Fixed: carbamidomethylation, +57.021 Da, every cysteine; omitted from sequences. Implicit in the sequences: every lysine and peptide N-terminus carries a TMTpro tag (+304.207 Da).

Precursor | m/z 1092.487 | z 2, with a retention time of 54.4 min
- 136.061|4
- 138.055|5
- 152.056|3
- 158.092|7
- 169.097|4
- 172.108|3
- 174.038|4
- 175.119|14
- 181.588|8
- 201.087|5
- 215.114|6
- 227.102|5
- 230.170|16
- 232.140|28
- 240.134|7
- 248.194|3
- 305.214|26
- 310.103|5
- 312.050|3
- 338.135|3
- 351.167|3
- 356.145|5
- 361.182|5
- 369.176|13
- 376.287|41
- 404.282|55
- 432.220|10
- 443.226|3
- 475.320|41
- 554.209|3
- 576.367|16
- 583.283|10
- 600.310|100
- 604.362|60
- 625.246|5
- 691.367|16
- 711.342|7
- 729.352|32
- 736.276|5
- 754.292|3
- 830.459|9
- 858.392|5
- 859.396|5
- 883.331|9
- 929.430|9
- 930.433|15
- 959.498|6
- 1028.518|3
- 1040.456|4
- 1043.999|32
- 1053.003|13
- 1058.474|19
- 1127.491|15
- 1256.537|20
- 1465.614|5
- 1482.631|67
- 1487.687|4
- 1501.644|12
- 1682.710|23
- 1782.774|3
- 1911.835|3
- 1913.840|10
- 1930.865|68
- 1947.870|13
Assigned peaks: [(175.12, "y1"), (232.14, "y2"), (361.18, "y3"), (432.22, "y4"), (600.31, "y6"), (729.35, "y7"), (858.39, "y8"), (929.43, "y9"), (1058.47, "y10"), (404.28, "b1"), (475.32, "b2"), (604.36, "b3"), (830.46, "b5"), (959.50, "b6"), (158.09, "y1-NH3"), (215.11, "y2-NH3"), (583.28, "y6-NH3"), (711.34, "y7-H2O"), (1040.46, "y10-H2O"), (1127.49, "y11-H3PO4"), (1256.54, "y12-H3PO4"), (1482.63, "y14-H3PO4"), (1682.71, "y16-H3PO4"), (1028.52, "b7-H3PO4"), (376.29, "a1"), (576.37, "a3"), (169.10, "internal PA"), (201.09, "internal AE"), (227.10, "internal EP"), (240.13, "internal PAA"), (338.14, "internal EPE-H2O"), (356.15, "internal EPE"), (369.18, "internal EPAA"), (305.21, "whole tag"), (859.40, "y8 M+1")]
Call: VAEPEES[+79.9663]EAEEPAAEGR (prob. 99%)
Modifications: phosphorylation on S7; Chemical formula: C81[13C]7H140N21[15N]2O39P; Theoretical neutral mass: 2182.9592 Da; Protein: Matrix-remodeling-associated protein 7 (Mxra7, Q9CZH7); Organism: Mus musculus; Order not shown by the fragments: P4-E5, P12-A13

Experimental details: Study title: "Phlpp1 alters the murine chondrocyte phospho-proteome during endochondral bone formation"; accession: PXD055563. The sample was taken from Mus musculus. Sample conditions: material: chondrocytes; extract: phosphopeptide enriched (Fe-NTA); fraction: 10. Proteins were digested with trypsin. Source instrument: Orbitrap Fusion Lumos.